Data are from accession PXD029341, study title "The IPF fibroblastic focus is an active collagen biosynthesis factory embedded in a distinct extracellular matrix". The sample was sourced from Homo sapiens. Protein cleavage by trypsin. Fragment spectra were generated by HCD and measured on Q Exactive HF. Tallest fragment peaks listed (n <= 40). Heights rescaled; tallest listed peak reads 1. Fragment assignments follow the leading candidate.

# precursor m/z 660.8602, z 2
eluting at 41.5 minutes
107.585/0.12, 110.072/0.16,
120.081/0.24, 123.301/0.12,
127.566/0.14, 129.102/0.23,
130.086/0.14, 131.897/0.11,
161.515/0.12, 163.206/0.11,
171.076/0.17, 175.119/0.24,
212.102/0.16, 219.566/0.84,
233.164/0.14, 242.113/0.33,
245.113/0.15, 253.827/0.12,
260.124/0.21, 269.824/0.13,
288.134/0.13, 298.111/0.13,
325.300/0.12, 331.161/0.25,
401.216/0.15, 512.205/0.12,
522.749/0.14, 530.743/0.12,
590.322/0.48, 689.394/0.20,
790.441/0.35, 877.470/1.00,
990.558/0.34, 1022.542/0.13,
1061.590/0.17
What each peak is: y1 +R (175.12); y6 (590.32); y7 +V (689.39); y8 +T (790.44); y9 +S (877.47); y10 +L (990.56); y11 +A (1061.59); b3 +TSA (260.12); b4 +A (331.16); b2-H2O (171.08); b3-H2O (242.11)
Top candidate: TSAALSTVGSAISR
Reliability: high
Molecular formula: C54H97N17O21
Calculated monoisotopic mass: 1319.7045 Da
Error: +1.0 ppm
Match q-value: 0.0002
Protein match: Tumor protein D54 (TPD52L2, O43399)